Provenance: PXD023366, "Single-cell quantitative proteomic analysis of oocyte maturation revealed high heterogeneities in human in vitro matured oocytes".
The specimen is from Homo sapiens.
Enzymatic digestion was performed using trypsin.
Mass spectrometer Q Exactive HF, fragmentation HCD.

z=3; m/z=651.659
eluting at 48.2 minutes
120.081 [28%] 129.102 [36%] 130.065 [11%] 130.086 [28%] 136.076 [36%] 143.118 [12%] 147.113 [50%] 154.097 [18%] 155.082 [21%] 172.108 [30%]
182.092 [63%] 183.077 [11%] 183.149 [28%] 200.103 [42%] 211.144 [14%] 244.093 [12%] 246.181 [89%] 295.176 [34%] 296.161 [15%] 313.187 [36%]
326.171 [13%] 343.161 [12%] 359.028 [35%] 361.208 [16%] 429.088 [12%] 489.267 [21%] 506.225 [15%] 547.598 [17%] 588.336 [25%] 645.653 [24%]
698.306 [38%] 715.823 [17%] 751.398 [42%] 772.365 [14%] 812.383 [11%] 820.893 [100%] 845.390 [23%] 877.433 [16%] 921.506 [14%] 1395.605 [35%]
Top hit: QAIPLDENEGIYVQDVK and a sodium ion in place of a proton (+21.982 Da), position not fixed by the fragments
Probability: 90%
Close rivals: n/a
Protein: Major vault protein (MVP, Q14764); Protein positions: 378-394; Organism: Homo sapiens
Assigned peaks: y1-H2O 129.102, y1-NH3 130.086, immonium Y 136.076, y1 147.113, a2 172.108, b2-H2O 182.092, b2-NH3 183.077, internal-IP-CO 183.149, b2 200.103, internal-IP 211.144, internal-EN 244.093, y2 246.181, b3-H2O 295.176, b3-NH3 296.161, b3 313.187, internal-PLD 326.171, internal-VQD 343.161, y3 361.208, y4 489.267, internal-YVQD 506.225, y14+++ 547.598, y5 588.336, precursor-H2O+++ 645.653, y12++ 715.823, y6 751.398, y13++ 772.365, y14-NH3++ 812.383, y14++ 820.893, y15++ 877.433, y8 921.506